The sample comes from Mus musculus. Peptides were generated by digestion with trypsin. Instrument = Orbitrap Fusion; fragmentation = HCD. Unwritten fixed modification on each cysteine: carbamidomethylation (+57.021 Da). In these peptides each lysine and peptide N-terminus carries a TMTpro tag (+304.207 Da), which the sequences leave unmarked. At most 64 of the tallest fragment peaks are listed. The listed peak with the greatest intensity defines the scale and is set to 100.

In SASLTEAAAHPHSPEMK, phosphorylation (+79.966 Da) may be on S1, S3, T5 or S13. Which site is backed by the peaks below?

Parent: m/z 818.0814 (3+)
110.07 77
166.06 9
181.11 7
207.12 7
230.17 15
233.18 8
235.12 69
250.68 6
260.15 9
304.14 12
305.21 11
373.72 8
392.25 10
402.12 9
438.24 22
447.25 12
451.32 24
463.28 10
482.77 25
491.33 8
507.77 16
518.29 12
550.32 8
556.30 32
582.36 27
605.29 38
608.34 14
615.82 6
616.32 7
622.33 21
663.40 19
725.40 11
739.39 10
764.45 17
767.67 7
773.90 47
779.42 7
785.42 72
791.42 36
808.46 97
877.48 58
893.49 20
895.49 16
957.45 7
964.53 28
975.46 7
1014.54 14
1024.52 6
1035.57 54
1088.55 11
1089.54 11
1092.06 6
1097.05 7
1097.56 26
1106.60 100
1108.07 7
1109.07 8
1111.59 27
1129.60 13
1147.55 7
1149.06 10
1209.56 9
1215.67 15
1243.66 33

ion(s): y7(2+) at 605.29, b8 at 1035.57 and b9 at 1106.60 | fits: S13 | does not fit: T5. The evidence from y7(2+) at 605.29, b8 at 1035.57 and b9 at 1106.60 fits S13 and not S3. Placement on S13 fits y7(2+) at 605.29, b8 at 1035.57 and b9 at 1106.60; placement on S1 does not. site: S13 | peptide: SASLTEAAAHPHS(ph)PEMK.

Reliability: 99%
Explained peaks: b9 at 1106.60, y4 at 808.46, immonium H at 110.07, parent-98(3+) at 785.42, HP internal at 235.12, y5-98 at 877.48, b8 at 1035.57, b13-98(2+) at 773.90, y7(2+) at 605.29, y4-17 at 791.42, b10 at 1243.66, y7-98(2+) at 556.30, b7 at 964.53, y2 at 582.36, y7-98 at 1111.59, y1 at 451.32, b10(2+) at 622.33, b6 at 893.49, b4 at 663.40, b5 at 764.45, y6-98(2+) at 507.77, a10 at 1215.67, y6-98 at 1014.54, tag ion at 305.21, b1 at 392.25, b2 at 463.28, b12(2+) at 739.39, PHS(ph) internal at 402.12, y7 at 1209.56, b3 at 550.32, y5 at 975.46, HP-28 internal at 207.12